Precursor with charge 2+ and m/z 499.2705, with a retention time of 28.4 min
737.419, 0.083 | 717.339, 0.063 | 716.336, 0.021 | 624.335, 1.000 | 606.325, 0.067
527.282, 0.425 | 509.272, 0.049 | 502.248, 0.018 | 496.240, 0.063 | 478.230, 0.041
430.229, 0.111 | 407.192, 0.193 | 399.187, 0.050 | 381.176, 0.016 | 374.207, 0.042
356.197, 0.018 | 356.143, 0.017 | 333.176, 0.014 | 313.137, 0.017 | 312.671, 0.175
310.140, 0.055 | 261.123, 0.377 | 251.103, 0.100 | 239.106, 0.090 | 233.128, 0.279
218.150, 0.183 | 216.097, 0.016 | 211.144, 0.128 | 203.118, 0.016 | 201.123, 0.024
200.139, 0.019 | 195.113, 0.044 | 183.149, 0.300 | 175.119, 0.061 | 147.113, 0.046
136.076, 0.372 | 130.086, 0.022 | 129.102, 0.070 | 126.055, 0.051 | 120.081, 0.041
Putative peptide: YPIPPPDAK
Est. probability: 0.99
Modifications: none
Formula: C48H72N10O13
Calculated monoisotopic mass: 996.5280 Da
Error: -1.6 ppm
Share of listed intensity explained: 87%
Bonds covered: 7 of 8
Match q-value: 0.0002
Observed mass: 996.526 Da
Labelled peaks:
- 624.335: y(6)
- 527.282: y(5)
- 261.123: b(2)
- 136.076: Imm-Y
- 183.149: internal PI-CO
- 233.128: a(2)
- 407.192: internal PPPD
- 218.150: y(2)
- 312.671: y(6)++
- 211.144: internal PI
- 430.229: y(4)
- 737.419: y(7)
- 129.102: y(1)-H2O
- 606.325: y(6)-H2O
- 310.140: internal PPD
- 509.272: y(5)-H2O
- 147.113: y(1)
- 195.113: internal PP
- 374.207: b(3)
- 478.230: internal PPPDA
- 201.123: y(2)-NH3
- 130.086: y(1)-NH3
- 200.139: y(2)-H2O
- 356.197: b(3)-H2O
- 381.176: internal PPDA
- 333.176: y(3)

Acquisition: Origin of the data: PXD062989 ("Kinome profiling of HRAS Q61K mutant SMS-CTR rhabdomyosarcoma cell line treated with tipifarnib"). The sample material stems from Homo sapiens. Cell lysates (1 mg protein) enriched on multiplexed kinase inhibitor beads, eluted, reduced/alkylated, trypsin digested, C18 desalted; 120-min nanoLC gradient on 25 cm EASY-Spray C18, Orbitrap Exploris 480 DDA HCD. Sample details: strain: SMS-CTR; material: rhabdomyosarcoma cell line; genotype: HRAS Q61K mutant; extract: multiplexed kinase inhibitor bead enrichment. The protease here was trypsin. Peptide fragmentation: HCD.